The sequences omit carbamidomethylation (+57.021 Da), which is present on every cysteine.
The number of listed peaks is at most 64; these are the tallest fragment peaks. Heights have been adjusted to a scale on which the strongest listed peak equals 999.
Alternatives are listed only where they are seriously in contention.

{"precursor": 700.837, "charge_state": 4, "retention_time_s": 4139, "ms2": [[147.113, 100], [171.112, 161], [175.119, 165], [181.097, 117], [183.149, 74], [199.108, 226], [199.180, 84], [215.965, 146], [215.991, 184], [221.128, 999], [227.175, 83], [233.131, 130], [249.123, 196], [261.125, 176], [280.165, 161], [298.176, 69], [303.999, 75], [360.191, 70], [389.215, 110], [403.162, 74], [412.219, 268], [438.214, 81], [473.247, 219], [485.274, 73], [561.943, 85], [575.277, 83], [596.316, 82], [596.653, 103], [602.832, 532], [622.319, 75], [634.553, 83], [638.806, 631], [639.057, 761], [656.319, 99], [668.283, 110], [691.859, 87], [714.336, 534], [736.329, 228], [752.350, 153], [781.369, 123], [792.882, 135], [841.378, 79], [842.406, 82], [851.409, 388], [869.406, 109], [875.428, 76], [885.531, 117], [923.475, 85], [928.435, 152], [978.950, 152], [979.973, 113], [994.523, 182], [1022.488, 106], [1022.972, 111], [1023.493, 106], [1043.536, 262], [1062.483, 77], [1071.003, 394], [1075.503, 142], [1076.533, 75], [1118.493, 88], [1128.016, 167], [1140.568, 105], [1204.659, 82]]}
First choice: TFPTVNPSTGDVICHVAEGDKADVDR
ID confidence: confident, 99%
Modifications: only the fixed ones | Monoisotopic mass: 2799.3134 Da | Bond coverage: 14 of 25 | From protein: Aldehyde dehydrogenase, mitochondrial (ALDH2, P20000) | Organism: Bos taurus
Peak labels:
mz,ion
221.13,a2+
639.06,y24++++ isotope
638.81,y24++++
714.34,y20+++
1071.00,y20++
851.41,y24+++
412.22,int(PTVN)
736.33,y13++
199.11,int(PT)
249.12,b2+
1128.02,y21++
175.12,y1+
280.17,int(PTV-H2O)
171.11,int(VA)
752.35,y21+++
928.44,y17++
978.95,y18++
1075.50,y10+
792.88,y14++
181.10,int(PT-H2O)
389.22,y3+
656.32,y12++
561.94,y15+++
575.28,y5+
842.41,y15++
438.21,y8++
1062.48,y20-NH3++
875.43,y8+
298.18,int(PTV)

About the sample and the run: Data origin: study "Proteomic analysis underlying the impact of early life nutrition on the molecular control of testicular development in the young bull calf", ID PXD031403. Species of origin: Bos taurus. Experimental condition: material: testes parenchyma. The digestion used trypsin. Recorded with HCD fragmentation (instrument: Q Exactive).